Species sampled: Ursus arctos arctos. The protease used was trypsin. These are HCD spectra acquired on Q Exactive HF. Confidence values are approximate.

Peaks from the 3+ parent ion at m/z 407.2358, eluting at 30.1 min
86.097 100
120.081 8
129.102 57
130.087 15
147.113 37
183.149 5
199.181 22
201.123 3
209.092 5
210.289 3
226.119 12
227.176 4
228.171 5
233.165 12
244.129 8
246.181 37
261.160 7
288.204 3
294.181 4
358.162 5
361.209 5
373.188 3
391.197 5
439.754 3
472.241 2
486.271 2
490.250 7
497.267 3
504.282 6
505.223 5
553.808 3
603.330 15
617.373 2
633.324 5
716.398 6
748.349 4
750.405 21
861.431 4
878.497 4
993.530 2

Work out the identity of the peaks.
imm(L/I) (86.10) | y1-H2O (129.10) | y2 (246.18) | y1 (147.11) | a2 (199.18) | y6 (750.41) | y5 (603.33) | y1-NH3 (130.09) | int FL-CO (233.17) | imm(F) (120.08) | int N[Deamidated]K (244.13) | int FL (261.16) | y4 (490.25) | int LN[Deamidated]KF (504.28) | y3 (361.21) | int N[Deamidated]KF (391.20) | int LED (358.16) | y2-H2O (228.17) | b2 (227.18) | y7 (878.50) | y8 2+ (497.27) | y7 2+ (439.75) | y9 2+ (553.81) | b5 (617.37) | y8 (993.53) | y4-H2O (472.24)

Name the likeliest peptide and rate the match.
LLN[Deamidated]KFLEDVK
Probability correct: 99%

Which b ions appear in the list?
b2 and b5.

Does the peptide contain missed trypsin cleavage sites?
Cleavage was missed after K4, for a total of 1.

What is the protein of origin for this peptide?
Serpin family A member 1 (SERPINA1, A0A452RLL8, Ursus americanus), residues 153 to 162 (not unique: other genes encoding it, 2).

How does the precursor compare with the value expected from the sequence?
The theoretical m/z is 407.2359, which gives an error of -0.3 ppm.